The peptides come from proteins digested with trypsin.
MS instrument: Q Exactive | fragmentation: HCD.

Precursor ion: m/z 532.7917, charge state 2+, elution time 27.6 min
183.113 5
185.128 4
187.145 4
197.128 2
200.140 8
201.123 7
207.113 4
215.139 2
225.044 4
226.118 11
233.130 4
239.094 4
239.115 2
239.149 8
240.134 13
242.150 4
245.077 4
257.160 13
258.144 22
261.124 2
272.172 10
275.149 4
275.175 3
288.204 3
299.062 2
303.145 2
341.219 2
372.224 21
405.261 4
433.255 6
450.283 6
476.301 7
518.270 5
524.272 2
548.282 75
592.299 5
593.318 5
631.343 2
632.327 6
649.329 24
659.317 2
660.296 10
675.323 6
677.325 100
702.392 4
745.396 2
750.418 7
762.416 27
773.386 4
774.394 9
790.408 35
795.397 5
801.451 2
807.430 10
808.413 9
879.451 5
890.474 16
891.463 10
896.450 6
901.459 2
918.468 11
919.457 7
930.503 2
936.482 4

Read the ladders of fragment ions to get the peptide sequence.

Precursor neutral mass is 1063.569 Da (m/z 532.7917, charge state 2+).

b series read N-terminus first; origin at a proton (1.007):
b? 433.255: +432.248 = a gap, not read here
b? 548.282: +115.027 = D
b? 677.325: +129.043 = E
b? 790.408: +113.083 = L/I
b? 918.468: +128.060 = Q
Beyond the last b ion, up to the whole peptide (MH+, less water): 128.10 = K

That gives <432.248>DELQK; these steps do not settle the rest. L is written for L/I.

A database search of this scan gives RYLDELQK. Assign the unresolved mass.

432.248 = RYL (calculated 432.249)
Its calculated mass is 1063.566 Da, and the precursor gives 1063.569.

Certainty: 0.99
Ions assigned:
m/z 242.150: int. LQ
m/z 245.077: int. DE
m/z 257.160: y2-H2O
m/z 258.144: y2-NH3
m/z 275.175: y2
m/z 303.145: b2-NH3
m/z 405.261: a3
m/z 433.255: b3
m/z 524.272: precursor-NH3 2+
m/z 548.282: b4
m/z 632.327: y5
m/z 649.329: a5
m/z 659.317: b5-H2O
m/z 660.296: b5-NH3
m/z 677.325: b5
m/z 762.416: a6
m/z 773.386: b6-NH3
m/z 790.408: b6
m/z 890.474: a7
m/z 918.468: b7